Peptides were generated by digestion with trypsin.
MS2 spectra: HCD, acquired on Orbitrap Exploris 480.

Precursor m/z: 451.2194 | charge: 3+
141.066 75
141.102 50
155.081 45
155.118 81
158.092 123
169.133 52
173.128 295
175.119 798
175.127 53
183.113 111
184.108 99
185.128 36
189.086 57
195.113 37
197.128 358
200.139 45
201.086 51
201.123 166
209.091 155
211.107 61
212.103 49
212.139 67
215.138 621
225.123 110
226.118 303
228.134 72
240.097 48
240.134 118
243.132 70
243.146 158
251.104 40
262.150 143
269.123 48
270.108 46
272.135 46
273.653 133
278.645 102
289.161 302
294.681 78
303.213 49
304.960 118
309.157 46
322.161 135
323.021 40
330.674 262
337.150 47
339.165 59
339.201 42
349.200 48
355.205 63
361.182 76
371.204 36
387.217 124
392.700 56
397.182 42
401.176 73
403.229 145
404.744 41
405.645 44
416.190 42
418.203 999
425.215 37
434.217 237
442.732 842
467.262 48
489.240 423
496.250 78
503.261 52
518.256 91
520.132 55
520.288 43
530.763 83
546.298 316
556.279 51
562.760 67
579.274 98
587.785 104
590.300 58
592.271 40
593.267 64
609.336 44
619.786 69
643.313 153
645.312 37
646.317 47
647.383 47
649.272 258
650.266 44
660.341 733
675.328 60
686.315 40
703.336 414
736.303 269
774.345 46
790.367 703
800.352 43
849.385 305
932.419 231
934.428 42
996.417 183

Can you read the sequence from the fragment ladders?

Given a precursor m/z of 451.2194 and a charge of 3+, the neutral mass equals 1350.636 Da.

Reading from the C-terminal end, the y series starts at water plus a proton (19.018):
y1 175.119: +156.101 = R
y ion 361.182: +186.063 = possibly W, or A + D, or E + G (order not shown)
y ion 418.203: +57.021 = G
y ion 489.240: +71.037 = A
y ion 649.272: +160.032 = C(+57.02)
y ion 736.303: +87.031 = S
y ion 849.385: +113.082 = L/I
y ion 996.417: +147.032 = M(+15.99)
From the end of the y ladder to the whole peptide (MH+): 355.23 = a stretch that the mass alone does not identify

b fragments, read from the N-terminus, starting with one proton (1.007):
b2 228.134: +227.127 = possibly A + R, or L/I + N, or Q + V (order not shown)
b4 503.261: +275.127 = possibly F + Q, or K + M(+15.99) (order not shown)

b 228.134 plus y 996.417 differs from the neutral mass plus two protons by 128.10 = K

Sequence with mass gaps: (227.127 Da)KM[Oxidation]LSC[Carbamidomethyl]AG(186.063 Da)R. Each L may be isoleucine.

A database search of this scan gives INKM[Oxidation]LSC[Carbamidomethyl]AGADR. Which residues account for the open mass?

227.127: IN, 227.127 by calculation
186.063: AD, 186.064 by calculation
The peptide's calculated mass is 1350.638 Da.

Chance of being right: 99%
Peak labels: 175.119: y1; 361.182: y3; 418.203: y4; 489.240: y5; 649.272: y6; 736.303: y7; 849.385: y8; 996.417: y9; 562.760: y10(2+); 619.786: y11(2+); 228.134: b2; 503.261: b4; 158.092: y1-NH3; 272.135: y2-H2O; 401.176: y4-NH3; 416.190: y8-H2O(2+); 932.419: y9-CH4SO; 530.763: y10-CH4SO(2+); 587.785: y11-CH4SO(2+); 211.107: b2-NH3; 339.201: b3-NH3; 243.132: b4-H2O(2+); 200.139: a2